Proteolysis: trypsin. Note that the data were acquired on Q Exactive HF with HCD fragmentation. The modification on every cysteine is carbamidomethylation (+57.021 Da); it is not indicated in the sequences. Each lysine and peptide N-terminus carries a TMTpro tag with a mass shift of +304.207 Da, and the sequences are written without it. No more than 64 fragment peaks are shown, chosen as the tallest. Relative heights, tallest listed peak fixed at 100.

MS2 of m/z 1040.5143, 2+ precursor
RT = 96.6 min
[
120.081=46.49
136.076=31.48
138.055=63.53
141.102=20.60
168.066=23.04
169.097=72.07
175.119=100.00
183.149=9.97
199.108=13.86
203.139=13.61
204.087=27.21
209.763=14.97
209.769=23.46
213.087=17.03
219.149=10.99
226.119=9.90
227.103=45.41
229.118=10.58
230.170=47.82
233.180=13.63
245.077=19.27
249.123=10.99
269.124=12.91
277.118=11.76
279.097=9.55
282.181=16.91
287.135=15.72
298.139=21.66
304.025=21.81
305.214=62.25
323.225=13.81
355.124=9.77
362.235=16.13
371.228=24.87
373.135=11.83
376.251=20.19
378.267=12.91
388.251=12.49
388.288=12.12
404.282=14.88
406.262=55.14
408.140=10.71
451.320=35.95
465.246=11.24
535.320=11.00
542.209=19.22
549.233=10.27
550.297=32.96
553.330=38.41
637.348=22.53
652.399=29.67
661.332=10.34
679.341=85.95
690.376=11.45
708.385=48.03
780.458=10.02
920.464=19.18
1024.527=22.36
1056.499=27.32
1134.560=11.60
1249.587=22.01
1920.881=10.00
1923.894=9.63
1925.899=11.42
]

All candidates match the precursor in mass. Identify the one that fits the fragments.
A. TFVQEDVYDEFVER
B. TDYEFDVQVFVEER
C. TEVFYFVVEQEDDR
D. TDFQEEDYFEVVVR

(A)
Matched b and y ions per candidate: 9 for A, 3 for B, 2 for C and 2 for D.

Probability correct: 0.99
Fragment assignments: 120.081 [imm. F], 136.076 [imm. Y], 175.119 [y1], 287.135 [y2-17], 305.214 [intact tag], 355.124 [int. QED-18], 373.135 [int. QED], 378.267 [a1], 406.262 [b1], 408.140 [int. YDE], 535.320 [b2-18], 550.297 [y4], 553.330 [b2], 652.399 [b3], 661.332 [y5-18], 679.341 [y5], 780.458 [b4], 1024.527 [b6], 1056.499 [y8]